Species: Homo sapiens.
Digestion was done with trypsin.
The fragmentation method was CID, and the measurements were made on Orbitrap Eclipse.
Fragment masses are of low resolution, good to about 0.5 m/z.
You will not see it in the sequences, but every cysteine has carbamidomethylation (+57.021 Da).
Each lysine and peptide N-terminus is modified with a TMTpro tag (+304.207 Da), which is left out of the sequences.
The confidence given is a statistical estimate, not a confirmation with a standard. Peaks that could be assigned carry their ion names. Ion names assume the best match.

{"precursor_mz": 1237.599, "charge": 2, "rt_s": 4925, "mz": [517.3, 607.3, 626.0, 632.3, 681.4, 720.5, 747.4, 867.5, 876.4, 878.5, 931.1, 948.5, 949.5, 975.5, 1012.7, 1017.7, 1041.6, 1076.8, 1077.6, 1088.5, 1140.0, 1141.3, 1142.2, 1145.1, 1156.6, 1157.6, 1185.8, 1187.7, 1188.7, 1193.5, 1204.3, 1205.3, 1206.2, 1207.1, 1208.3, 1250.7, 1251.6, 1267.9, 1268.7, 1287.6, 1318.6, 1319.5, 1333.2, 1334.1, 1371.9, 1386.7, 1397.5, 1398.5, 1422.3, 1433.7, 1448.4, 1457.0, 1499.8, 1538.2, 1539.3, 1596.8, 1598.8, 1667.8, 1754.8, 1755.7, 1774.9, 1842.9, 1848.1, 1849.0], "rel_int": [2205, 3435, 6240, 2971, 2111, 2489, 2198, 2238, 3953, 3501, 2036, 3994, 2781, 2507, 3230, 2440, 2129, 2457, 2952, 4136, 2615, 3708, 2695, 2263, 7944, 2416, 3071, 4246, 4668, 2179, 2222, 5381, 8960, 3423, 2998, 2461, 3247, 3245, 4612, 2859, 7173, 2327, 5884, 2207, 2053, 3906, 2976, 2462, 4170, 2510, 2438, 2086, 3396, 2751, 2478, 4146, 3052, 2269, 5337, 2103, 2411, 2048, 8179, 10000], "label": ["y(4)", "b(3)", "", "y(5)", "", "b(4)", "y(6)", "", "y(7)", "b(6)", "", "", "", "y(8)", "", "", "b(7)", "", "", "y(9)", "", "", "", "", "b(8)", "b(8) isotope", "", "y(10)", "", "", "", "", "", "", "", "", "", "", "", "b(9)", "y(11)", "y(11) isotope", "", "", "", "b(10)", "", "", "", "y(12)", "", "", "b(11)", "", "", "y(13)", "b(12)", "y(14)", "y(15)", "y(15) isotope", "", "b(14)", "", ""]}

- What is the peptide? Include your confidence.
  CAALSAYDMVLVEDDEVNR [0.99]

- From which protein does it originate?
  Guanine nucleotide-binding protein G(t) subunit alpha-2 (GNAT2, P19087), residues 224 to 242.